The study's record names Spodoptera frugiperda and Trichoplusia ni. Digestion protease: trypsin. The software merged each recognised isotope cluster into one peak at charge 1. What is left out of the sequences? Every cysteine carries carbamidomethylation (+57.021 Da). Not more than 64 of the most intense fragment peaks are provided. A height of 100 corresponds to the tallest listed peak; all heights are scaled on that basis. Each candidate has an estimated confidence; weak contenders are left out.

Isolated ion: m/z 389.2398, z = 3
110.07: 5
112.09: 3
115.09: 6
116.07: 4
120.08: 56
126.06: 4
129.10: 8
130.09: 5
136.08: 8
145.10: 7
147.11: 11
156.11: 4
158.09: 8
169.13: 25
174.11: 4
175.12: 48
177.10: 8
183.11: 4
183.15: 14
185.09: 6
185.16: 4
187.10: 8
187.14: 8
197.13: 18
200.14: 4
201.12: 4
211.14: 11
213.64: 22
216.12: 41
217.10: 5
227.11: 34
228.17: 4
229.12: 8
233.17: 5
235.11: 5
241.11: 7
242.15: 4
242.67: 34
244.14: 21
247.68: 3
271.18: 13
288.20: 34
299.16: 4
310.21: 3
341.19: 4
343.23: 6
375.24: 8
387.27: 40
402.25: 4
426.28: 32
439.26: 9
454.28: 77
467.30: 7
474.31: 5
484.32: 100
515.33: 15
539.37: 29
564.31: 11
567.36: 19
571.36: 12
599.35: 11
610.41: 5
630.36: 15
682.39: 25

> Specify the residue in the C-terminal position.
Arginine (R).

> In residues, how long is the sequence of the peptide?
The peptide is 10 residues long.

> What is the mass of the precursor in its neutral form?
It is 1164.698 Da, since (m/z − 1.00728) × 3 gives that value.

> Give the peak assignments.
y4: 484.32
b4: 454.28
y1: 175.12
y3: 387.27
b2-NH3: 227.11
y2: 288.20
y4^2: 242.67
a4: 426.28
a5: 539.37
int. PV-CO: 169.13
b6: 682.39
b2: 244.14
b5: 567.36
int. PV: 197.13
int. PL-CO: 183.15
y2-NH3: 271.18
int. PL: 211.14
y5: 599.35
int. PLLD: 439.26
int. LD: 229.12
y1-NH3: 158.09
y4-NH3: 467.30
b3: 341.19
int. LD-CO: 201.12
int. PVL: 310.21
Imm-R-NH3: 112.09

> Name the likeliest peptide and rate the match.
SRPLLDPVLR [almost certain]

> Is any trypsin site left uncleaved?
It has none.

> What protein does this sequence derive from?
Muscle-specific protein 300 kDa isoform X1 (LOC118265080, A0A9R0F4L3, Spodoptera frugiperda), residues 16985 to 16994; it is shared, with other genes numbering 1.

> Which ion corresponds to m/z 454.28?
m/z 454.28 is assigned as b4, that is, the first 4 residues (SRPL), charge 1+.

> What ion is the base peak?
At m/z 484.32: y4, corresponding to the last 4 residues (PVLR), charge 1+.